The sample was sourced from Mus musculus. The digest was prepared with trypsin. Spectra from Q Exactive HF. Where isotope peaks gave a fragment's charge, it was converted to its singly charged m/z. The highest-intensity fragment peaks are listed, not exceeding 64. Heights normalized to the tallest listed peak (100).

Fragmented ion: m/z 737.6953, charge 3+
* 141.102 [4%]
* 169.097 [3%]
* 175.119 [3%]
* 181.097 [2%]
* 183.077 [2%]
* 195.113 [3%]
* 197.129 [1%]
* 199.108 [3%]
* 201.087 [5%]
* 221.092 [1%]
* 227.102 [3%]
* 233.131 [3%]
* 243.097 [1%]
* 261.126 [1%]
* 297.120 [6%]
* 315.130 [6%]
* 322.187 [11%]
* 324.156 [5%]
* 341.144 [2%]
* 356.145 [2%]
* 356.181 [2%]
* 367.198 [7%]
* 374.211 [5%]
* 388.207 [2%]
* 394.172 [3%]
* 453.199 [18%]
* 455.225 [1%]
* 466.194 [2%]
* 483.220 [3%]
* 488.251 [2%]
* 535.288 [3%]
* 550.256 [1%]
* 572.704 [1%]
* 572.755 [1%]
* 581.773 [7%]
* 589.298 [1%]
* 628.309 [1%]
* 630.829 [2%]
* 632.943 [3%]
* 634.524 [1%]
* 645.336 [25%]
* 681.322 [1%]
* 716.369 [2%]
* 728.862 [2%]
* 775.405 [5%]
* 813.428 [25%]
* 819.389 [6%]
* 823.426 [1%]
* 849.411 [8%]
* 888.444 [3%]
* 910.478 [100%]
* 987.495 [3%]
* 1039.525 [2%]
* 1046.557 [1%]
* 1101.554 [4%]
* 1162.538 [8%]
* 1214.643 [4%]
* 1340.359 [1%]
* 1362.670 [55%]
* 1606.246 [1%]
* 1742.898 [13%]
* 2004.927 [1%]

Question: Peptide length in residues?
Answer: Length: 21 residues.

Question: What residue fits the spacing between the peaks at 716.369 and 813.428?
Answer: The separation is 97.059, consistent with proline (P) at residue mass 97.053.

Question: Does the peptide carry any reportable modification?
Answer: No, none.

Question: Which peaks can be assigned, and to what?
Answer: 141.102 = internal PA-CO | 169.097 = internal PA | 175.119 = y1 | 181.097 = internal PT-H2O | 183.077 = b2-H2O | 195.113 = internal PP | 199.108 = internal PT | 201.087 = b2 | 227.102 = internal PE | 297.120 = b3-H2O | 315.130 = b3 | 322.187 = y2 | 324.156 = internal PPE | 356.145 = internal PEE | 367.198 = internal PAPT | 394.172 = b4-H2O | 453.199 = internal PPEE | 455.225 = a5 | 466.194 = b5-NH3 | 483.220 = b5 | 535.288 = internal PAPTPA | 589.298 = internal PPAPPE | 628.309 = y5-NH3 | 645.336 = y5 | 681.322 = b7 | 716.369 = y6 | 813.428 = y7 | 849.411 = b9 | 910.478 = y8 | 1039.525 = y9 | 1362.670 = y12

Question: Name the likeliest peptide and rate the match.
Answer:
  EANPAPTPAPPEEPPAPPEFR: 0.99

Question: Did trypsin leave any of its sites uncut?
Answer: No, none.

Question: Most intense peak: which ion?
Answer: Ion: y8. m/z: 910.478. Corresponds to the last 8 residues (PPAPPEFR), charge 1+.

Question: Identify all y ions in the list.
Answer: y1, y2, y5, y6, y7, y8, y9 and y12.